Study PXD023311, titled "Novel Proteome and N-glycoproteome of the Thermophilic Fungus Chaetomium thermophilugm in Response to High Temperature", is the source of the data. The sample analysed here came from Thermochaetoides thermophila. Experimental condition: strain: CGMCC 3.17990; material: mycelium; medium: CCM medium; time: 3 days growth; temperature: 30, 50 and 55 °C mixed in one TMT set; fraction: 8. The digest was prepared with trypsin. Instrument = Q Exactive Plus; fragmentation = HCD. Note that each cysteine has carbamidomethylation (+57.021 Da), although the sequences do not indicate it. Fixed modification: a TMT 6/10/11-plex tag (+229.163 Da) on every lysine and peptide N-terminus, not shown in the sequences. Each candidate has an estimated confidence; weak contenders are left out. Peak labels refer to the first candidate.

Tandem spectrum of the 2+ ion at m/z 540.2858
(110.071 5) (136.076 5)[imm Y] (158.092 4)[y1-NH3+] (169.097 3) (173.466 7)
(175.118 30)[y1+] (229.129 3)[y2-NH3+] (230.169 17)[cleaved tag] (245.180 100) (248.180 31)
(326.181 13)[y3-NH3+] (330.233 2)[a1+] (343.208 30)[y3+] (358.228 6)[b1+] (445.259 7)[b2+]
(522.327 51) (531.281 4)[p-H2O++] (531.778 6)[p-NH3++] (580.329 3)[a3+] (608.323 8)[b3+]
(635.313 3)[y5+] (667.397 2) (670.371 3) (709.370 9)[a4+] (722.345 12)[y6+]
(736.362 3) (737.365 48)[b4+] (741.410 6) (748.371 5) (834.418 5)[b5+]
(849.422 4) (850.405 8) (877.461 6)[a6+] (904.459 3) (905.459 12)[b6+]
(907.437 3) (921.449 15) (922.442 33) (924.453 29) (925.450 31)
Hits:
1. QSYEPAR (99%)
Formula: C44[13C]4H75N12[15N]O15 | Calculated mass: 1078.5610 Da | Error: -3.7 ppm | Intensity explained: 41% | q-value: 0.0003 | From protein: Uncharacterized protein (CTHT_0000870, G0RYX0) | Protein positions: 453-459 | Observed mass: 1078.557 Da | Residues the ladder does not order: none